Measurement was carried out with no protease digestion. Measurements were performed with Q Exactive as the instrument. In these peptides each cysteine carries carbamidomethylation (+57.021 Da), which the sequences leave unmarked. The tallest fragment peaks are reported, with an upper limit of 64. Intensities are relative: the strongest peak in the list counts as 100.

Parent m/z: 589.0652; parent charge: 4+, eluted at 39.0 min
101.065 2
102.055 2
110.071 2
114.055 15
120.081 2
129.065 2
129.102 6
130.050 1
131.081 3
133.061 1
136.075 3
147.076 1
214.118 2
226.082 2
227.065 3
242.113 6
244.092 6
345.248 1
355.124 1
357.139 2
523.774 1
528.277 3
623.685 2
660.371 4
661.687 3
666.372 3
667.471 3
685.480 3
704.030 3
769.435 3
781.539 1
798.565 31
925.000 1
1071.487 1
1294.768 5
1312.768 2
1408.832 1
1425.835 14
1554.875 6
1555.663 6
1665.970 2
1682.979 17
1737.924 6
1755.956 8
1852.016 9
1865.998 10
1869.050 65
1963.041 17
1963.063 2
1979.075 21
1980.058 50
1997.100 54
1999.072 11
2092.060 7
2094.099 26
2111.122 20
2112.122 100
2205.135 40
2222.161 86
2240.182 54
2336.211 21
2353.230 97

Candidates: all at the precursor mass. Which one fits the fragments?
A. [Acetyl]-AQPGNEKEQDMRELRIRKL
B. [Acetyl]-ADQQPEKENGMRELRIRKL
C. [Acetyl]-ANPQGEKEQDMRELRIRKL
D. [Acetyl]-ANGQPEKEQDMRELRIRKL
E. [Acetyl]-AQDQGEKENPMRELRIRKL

[Acetyl]-AQDQGEKENPMRELRIRKL, listed as E.

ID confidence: high
Peak assignments:
* 102.055 = Imm-E
* 114.055 = b(1)
* 214.118 = a(2)
* 242.113 = b(2)
* 244.092 = internal QD
* 357.139 = b(3)
* 623.685 = y(15)^3
* 666.372 = y(16)^3
* 685.480 = y(5)
* 769.435 = y(12)-17^2
* 781.539 = y(6)-17
* 798.565 = y(6)
* 1294.768 = y(10)-17
* 1425.835 = y(11)
* 1554.875 = y(12)
* 1555.663 = b(13)
* 1682.979 = y(13)
* 1852.016 = y(15)-17
* 1869.050 = y(15)
* 1979.075 = y(16)-18
* 1980.058 = y(16)-17
* 1997.100 = y(16)
* 2094.099 = y(17)-18
* 2112.122 = y(17)
* 2240.182 = y(18)
* 2353.230 = parent